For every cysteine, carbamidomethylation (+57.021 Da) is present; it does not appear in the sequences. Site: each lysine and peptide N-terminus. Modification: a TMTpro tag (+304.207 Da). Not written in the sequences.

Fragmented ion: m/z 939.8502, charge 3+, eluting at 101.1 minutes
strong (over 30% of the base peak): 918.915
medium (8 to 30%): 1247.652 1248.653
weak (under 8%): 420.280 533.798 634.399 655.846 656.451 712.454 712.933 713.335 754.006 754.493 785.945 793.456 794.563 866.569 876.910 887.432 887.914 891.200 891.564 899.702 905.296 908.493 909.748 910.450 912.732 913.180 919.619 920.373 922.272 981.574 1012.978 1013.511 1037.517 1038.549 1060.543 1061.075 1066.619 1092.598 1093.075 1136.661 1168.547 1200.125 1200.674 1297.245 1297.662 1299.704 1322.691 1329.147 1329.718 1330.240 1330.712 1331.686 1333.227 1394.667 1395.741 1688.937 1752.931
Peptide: DVDKPFLM[Oxidation]PIEDVFTITGR
ID confidence: 0.90
Competing matches: n/a
Formula: C116[13C]14H207N25[15N]4O37S; Monoisotopic mass: 2816.5279 Da; From protein: Elongation factor Tu (tuf, A0A291QDM5); Measured neutral mass: 2816.529 Da
Ions assigned: 1248.653 (y11 M+1), 1247.652 (y11), 785.945 (b8^2), 712.454 (b7^2), 533.798 (b4^2), 1092.598 (y16^2), 793.456 (y7), 908.493 (y8), 1066.619 (b4), 1394.667 (y12), 1037.517 (y9)

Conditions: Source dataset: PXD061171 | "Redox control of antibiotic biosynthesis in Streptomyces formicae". Sample from Streptomyces formicae. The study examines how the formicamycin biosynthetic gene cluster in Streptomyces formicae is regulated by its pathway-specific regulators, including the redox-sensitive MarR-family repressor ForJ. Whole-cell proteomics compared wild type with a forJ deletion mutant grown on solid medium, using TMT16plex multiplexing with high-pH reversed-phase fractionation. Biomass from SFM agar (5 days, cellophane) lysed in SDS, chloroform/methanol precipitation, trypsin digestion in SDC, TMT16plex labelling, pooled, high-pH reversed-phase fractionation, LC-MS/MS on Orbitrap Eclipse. Recorded for this sample: material: whole-cell biomass; medium: SFM agar; time: 5 days growth. Protease for the digest: trypsin. Fragment spectra were generated by CID and measured on Orbitrap Eclipse.